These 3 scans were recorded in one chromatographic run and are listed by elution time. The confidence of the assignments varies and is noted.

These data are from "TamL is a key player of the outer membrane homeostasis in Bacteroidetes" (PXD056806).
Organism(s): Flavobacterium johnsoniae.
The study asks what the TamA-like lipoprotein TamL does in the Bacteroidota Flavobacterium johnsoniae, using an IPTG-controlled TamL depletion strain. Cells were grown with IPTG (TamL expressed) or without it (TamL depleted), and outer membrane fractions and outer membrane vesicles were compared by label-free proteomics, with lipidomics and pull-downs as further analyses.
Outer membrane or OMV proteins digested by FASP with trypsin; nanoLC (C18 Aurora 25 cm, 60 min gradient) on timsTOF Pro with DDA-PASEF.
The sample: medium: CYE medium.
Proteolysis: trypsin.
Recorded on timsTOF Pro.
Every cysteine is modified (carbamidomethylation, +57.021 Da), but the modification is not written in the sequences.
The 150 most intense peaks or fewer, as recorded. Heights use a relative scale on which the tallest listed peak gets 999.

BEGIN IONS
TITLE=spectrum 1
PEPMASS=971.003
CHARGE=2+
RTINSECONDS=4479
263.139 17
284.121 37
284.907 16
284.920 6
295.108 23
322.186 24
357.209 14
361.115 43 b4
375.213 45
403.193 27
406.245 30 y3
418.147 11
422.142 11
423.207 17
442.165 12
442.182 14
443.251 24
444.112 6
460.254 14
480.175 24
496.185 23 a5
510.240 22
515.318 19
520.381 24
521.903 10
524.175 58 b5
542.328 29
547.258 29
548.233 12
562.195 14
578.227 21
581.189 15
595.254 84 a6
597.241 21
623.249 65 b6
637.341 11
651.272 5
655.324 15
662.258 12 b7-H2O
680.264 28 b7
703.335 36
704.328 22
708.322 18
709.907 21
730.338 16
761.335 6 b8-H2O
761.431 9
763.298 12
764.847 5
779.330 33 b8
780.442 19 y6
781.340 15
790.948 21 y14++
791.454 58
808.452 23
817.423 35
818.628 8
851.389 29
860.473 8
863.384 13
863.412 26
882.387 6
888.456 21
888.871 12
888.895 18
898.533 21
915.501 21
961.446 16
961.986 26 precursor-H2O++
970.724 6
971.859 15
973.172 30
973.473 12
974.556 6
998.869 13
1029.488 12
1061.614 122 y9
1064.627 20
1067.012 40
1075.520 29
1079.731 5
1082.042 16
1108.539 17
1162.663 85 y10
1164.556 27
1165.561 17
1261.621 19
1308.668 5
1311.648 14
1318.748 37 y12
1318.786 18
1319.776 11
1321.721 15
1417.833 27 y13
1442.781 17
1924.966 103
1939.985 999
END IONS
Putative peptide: GDGMYVGVTPALFINMKK
Confidence: strong
Mods: none | Protein match: Outer membrane protein beta-barrel domain-containing protein (SAMN05444388_101417, O30488) | Species: Flavobacterium johnsoniae

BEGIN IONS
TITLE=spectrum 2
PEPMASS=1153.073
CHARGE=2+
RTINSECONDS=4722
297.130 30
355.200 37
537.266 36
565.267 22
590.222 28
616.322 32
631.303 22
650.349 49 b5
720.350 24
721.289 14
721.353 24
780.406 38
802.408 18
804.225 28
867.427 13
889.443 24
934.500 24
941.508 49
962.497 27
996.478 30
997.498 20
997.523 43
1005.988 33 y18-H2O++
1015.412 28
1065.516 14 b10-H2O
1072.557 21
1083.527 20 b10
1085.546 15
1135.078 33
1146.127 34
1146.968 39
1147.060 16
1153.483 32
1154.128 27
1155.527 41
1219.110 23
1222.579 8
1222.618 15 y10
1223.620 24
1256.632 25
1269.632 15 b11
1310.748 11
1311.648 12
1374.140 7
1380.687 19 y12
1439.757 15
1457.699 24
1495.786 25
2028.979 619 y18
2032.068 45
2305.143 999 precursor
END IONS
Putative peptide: YLPLYSTSASWAVSEENFLK
Confidence: strong
Mods: none | Protein match: TonB-linked outer membrane protein, SusC/RagA family (SAMN05444388_102201, A0A1M5IPM4) | Species: Flavobacterium johnsoniae

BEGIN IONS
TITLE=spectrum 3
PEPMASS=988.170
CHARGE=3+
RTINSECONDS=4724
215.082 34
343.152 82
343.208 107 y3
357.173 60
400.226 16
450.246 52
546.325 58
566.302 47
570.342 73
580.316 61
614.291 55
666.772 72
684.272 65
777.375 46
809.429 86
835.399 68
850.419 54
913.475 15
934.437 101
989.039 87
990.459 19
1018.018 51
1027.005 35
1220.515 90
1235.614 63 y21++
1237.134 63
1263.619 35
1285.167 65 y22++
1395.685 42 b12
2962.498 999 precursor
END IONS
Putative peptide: VYMVTPDKDFAQLVSENIFMYKPAR
Confidence: weak